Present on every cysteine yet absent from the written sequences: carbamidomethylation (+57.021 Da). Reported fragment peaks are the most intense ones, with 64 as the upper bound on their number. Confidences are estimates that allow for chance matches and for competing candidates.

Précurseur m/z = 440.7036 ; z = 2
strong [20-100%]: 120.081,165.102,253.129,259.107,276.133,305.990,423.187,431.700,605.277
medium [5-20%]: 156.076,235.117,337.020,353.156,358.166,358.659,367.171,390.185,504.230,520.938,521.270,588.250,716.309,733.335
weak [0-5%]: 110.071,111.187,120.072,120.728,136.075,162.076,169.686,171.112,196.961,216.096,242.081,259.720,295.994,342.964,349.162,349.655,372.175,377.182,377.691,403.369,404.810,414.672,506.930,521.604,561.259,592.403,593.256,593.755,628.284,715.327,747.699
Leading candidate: FQTNHPH
Probability: 0.99
Elemental formula: C39H53N13O11; Monoisotopic mass: 879.3987 Da; Intensity explained: 71%; Bonds covered: 6 of 6; Organism: Homo sapiens; Neutral mass: 879.393 Da; Residues whose order the peaks leave open: none
Peak assignments: 605.28 [y5] | 120.08 [immonium F] | 276.13 [b2] | 431.70 [precursor-H2O++] | 253.13 [y2] | 259.11 [b2-NH3] | 358.66 [y6-NH3++] | 358.17 [y6-H2O++] | 235.12 [y2-H2O] | 716.31 [y6-NH3] | 353.16 [int TNH] | 367.17 [y6++] | 733.34 [y6] | 504.23 [y4] | 156.08 [y1] | 588.25 [y5-NH3] | 390.19 [y3] | 110.07 [immonium H] | 715.33 [y6-H2O] | 372.18 [y3-H2O] | 349.16 [int NHP] | 628.28 [b5] | 377.18 [b3] | 216.10 [int TN]

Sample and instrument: This sample is of Homo sapiens origin. The fragments were produced by HCD.